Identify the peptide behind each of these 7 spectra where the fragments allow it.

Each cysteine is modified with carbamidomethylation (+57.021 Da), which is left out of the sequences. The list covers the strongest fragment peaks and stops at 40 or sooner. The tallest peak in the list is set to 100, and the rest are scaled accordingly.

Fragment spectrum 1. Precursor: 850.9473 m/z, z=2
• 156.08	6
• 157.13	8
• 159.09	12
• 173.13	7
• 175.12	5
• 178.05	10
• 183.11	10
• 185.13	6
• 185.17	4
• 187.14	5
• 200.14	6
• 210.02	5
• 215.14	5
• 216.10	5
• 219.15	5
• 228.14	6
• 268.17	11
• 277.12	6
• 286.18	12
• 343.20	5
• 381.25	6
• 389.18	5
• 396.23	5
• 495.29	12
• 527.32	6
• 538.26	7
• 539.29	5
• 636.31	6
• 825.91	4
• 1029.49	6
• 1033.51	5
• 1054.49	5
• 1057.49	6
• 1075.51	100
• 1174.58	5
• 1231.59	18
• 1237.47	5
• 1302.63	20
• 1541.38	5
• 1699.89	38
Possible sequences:
1. AITIAGVPQS(fo)VTECVK (long shot, 35%)
Measured neutral mass: 1699.880 Da
Fragment annotation: 157.13 -> a2; 185.13 -> b2; 187.14 -> internal-IT-CO; 215.14 -> internal-IT; 228.14 -> internal-AGV; 268.17 -> b3-H2O; 286.18 -> b3; 343.20 -> internal-TIAG; 381.25 -> b4-H2O; 389.18 -> y3-NH3; 527.32 -> b6; 538.26 -> y9++; 636.31 -> y5; 1057.49 -> y9-H2O; 1075.51 -> y9; 1174.58 -> y10; 1231.59 -> y11; 1302.63 -> y12

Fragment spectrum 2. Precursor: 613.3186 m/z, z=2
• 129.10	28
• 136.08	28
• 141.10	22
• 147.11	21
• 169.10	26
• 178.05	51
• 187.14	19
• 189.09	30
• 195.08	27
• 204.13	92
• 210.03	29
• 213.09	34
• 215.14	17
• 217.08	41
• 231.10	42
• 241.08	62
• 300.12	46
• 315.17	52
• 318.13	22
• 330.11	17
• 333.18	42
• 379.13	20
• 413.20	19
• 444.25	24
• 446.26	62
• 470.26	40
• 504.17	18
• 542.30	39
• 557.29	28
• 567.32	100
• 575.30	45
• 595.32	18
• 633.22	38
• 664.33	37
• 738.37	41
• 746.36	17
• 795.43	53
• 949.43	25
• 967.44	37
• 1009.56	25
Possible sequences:
1. SETILS(fo)PPPEK (very likely, 90%)
Modified residues: formylation on S6; Elemental formula: C54H88N12O20; Measured neutral mass: 1224.623 Da
Fragment annotation: 129.10 -> y1-H2O; 147.11 -> y1; 189.09 -> a2; 217.08 -> b2; 300.12 -> b3-H2O; 318.13 -> b3; 413.20 -> b4-H2O; 470.26 -> y4; 567.32 -> y5; 664.33 -> y6-H2O; 738.37 -> b7-H2O; 795.43 -> y7; 1009.56 -> y9

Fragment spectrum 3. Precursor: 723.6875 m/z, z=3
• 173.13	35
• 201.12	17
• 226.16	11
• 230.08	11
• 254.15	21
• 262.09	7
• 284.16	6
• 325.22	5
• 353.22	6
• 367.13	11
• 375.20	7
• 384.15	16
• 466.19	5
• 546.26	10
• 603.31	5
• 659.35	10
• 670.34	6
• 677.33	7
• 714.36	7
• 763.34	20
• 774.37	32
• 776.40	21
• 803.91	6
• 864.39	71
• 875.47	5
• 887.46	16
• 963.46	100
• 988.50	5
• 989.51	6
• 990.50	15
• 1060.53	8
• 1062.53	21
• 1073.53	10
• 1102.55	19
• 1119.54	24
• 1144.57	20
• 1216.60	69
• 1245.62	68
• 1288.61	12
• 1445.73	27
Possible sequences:
1. TCTTVAFTQVNS(fo)EDKGALAK (long shot, 35%)
Measured neutral mass: 2168.041 Da
Fragment annotation: 201.12 -> y2-NH3; 262.09 -> b2; 763.34 -> b7-H2O; 803.91 -> y15++; 864.39 -> b8-H2O; 1060.53 -> y10

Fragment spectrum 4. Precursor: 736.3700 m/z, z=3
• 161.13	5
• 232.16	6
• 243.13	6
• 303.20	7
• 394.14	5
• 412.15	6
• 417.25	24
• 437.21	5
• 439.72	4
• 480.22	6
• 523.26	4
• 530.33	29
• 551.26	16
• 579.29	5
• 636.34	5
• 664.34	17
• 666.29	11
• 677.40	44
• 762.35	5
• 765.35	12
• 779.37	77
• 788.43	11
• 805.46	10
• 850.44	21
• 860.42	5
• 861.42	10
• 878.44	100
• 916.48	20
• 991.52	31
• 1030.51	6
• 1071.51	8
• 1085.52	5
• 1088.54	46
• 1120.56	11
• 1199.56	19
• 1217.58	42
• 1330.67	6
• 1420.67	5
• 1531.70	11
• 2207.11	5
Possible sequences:
1. HIESM(ox)IRMAEAHARMHLR picked at isotope +2 (long shot, 25%)
2. HIESMIRM(ox)AEAHARMHLR picked at isotope +2 (long shot, 15%)
Measured neutral mass: 2206.088 Da (M+2 peak)
Fragment annotation (first sequence): 861.42 -> y14-NH3++; 991.52 -> y8; 1085.52 -> b9; 1120.56 -> y9

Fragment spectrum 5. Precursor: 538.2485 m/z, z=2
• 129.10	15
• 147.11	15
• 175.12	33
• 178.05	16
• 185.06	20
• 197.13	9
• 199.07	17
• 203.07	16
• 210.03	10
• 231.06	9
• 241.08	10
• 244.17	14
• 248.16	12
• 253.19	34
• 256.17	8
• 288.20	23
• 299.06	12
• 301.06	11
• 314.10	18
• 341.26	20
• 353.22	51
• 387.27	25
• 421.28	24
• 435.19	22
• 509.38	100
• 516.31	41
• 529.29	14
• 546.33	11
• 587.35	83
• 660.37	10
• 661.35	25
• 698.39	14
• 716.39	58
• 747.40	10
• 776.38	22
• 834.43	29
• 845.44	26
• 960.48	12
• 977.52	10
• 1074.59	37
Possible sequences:
1. DS(fo)EEAEVIR (likely, 75%)
2. (fo)-DSEEAEVIR (long shot, 10%)
Measured neutral mass: 1074.482 Da
Fragment annotation (first sequence): 175.12 -> y1; 203.07 -> a2; 231.06 -> b2; 288.20 -> y2; 387.27 -> y3; 516.31 -> y4; 587.35 -> y5; 698.39 -> y6-H2O; 716.39 -> y6; 845.44 -> y7

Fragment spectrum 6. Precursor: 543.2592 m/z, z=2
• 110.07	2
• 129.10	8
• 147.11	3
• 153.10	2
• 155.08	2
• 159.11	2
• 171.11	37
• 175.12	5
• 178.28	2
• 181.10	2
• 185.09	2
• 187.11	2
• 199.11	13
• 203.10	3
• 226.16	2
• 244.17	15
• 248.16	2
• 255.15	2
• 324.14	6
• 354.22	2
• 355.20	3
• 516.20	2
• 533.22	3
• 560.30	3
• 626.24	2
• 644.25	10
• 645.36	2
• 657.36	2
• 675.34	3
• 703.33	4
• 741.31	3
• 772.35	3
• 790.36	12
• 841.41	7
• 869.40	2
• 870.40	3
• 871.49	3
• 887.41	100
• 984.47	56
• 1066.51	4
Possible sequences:
1. TPPSS(fo)SEQPK (long shot, 35%)
2. TPPSSS(fo)EQPK (long shot, 35%)
3. TPPS(fo)SSEQPK (long shot, 20%)
Measured neutral mass: 1084.504 Da
Fragment annotation (first sequence): 129.10 -> y1-H2O; 147.11 -> y1; 171.11 -> a2; 181.10 -> b2-H2O; 185.09 -> internal-PS; 199.11 -> b2; 226.16 -> y2-H2O; 244.17 -> y2; 354.22 -> y3-H2O; 355.20 -> y3-NH3; 516.20 -> internal-PSS(fo)SE; 644.25 -> internal-PSS(fo)SEQ; 703.33 -> y6; 772.35 -> y7-H2O; 790.36 -> y7; 869.40 -> y8-H2O; 887.41 -> y8; 984.47 -> y9

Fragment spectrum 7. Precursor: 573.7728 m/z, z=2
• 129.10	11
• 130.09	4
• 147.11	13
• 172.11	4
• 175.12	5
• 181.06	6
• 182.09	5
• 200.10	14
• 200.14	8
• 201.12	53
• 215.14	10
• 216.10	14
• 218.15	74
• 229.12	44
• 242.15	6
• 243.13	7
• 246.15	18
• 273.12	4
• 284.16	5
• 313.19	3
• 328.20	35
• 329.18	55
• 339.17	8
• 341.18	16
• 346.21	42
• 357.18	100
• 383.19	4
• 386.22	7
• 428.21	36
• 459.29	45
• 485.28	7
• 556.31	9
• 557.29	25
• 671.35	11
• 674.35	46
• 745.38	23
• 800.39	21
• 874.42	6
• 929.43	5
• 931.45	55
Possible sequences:
1. SQGEAPT(fo)TTAR (long shot, 30%)
2. SQGEAPTT(fo)TAR (long shot, 30%)
3. SQGEAPTTT(fo)AR (long shot, 30%)
Measured neutral mass: 1145.531 Da
Fragment annotation (first sequence): 175.12 -> y1; 216.10 -> b2; 273.12 -> b3; 674.35 -> y6; 745.38 -> y7; 874.42 -> y8; 931.45 -> y9

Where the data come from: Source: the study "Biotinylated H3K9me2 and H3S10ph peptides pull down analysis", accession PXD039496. The biological material was derived from Mus musculus. The sample was digested using trypsin. Mass spectrometer used: Orbitrap Fusion Lumos. Processing: isotope clusters collapsed and converted to charge 1; other peaks left as measured.